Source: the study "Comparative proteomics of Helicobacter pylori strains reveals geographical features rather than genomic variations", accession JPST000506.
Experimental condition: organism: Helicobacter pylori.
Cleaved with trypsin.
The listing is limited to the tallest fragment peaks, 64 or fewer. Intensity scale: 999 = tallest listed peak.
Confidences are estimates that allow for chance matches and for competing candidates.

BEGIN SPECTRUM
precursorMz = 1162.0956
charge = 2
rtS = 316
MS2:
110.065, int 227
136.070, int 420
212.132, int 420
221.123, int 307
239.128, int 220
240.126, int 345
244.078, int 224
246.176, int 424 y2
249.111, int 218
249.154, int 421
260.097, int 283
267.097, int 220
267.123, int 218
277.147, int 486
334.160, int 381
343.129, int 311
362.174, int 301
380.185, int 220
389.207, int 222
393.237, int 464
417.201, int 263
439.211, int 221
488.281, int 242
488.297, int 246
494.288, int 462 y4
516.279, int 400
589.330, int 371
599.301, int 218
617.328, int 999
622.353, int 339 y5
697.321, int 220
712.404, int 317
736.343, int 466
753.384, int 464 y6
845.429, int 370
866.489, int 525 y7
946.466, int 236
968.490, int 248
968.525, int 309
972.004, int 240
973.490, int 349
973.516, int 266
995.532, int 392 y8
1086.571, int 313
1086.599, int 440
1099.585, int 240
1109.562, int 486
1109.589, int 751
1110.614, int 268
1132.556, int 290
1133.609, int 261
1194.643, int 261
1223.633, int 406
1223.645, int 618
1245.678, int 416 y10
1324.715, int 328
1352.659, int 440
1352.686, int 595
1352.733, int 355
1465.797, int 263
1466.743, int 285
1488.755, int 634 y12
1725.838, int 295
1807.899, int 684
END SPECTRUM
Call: LYGM[+57.0215]VTLDQIHEIMQTFVK (prob. 0.20); else [+57.0215]-LYGMVTLDQIHEIMQTFVK (prob. 0.10)
Observed mass: 2322.177 Da